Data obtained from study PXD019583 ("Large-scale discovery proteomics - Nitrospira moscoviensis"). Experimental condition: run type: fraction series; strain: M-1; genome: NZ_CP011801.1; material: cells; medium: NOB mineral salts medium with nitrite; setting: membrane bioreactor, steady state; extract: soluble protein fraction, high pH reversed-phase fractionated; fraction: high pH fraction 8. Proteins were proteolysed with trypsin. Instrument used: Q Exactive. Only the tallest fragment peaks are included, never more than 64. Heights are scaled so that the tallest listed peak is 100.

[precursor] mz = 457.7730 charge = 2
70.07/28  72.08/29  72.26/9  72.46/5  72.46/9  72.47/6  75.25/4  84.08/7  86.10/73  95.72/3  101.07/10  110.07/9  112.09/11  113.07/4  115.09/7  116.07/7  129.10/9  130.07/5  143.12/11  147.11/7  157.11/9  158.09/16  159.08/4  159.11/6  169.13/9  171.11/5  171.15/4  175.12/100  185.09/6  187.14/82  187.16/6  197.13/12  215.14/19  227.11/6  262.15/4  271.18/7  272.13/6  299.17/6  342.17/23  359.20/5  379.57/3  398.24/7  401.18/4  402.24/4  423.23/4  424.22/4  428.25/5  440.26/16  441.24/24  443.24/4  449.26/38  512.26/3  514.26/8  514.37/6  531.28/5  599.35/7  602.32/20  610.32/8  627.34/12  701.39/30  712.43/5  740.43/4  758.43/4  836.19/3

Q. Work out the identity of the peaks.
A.
* 175.12 = y1+
* 514.37 = y4+
* 758.43 = y6+
* 272.13 = b2+
* 401.18 = b3+
* 514.26 = b4+
* 627.34 = b5+
* 740.43 = b6+
* 157.11 = y1-H2O+
* 158.09 = y1-NH3+
* 271.18 = y2-NH3+
* 610.32 = b5-NH3+
* 599.35 = a5+
* 712.43 = a6+
* 449.26 = p-NH3++
* 86.10 = imm. L/I
* 112.09 = imm. R-NH3

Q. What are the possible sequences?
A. RDELILR (high, 99%)

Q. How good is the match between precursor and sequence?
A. That is an error of -3.4 ppm, since the calculated m/z is 457.7745.